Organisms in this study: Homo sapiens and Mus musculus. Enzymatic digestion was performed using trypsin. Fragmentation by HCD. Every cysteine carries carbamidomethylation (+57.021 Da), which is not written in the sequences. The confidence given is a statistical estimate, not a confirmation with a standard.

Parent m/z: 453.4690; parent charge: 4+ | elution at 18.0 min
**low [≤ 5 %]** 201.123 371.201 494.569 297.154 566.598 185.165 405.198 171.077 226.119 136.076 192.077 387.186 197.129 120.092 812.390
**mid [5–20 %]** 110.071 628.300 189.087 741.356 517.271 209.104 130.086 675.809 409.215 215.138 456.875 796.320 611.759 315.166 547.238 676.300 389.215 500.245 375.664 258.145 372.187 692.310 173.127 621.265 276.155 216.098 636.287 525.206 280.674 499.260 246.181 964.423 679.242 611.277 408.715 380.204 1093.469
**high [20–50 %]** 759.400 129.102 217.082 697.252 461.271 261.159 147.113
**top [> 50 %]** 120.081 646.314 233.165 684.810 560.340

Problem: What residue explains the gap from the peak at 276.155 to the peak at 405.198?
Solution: For a gap of 129.043, the match is glutamate (E), with residue mass 129.043.

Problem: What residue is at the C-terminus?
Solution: Lysine, K.

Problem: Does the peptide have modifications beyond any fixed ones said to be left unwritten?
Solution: Modifications to report: none.

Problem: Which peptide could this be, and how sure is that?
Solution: ISEIPNRDGHATDEEK [99%]

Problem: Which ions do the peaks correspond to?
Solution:
110.071	Imm-H
129.102	y1-H2O
130.086	y1-NH3
147.113	y1
173.127	a2
201.123	b2
258.145	y2-H2O
276.155	y2
387.186	y3-H2O
405.198	y3
456.875	y12+++
494.569	y13+++
566.598	y15+++
621.265	y5
636.287	y11++
646.314	b12++
675.809	y12-H2O++
676.300	y12-NH3++
684.810	y12++
692.310	y6
741.356	y13++
Looks chimeric with: AHSDGGDGVVSQVK (3+), giving b2 209.104, y2 246.181, y4 461.271, b6 525.206, y5 560.340, b8 697.252, b9 796.320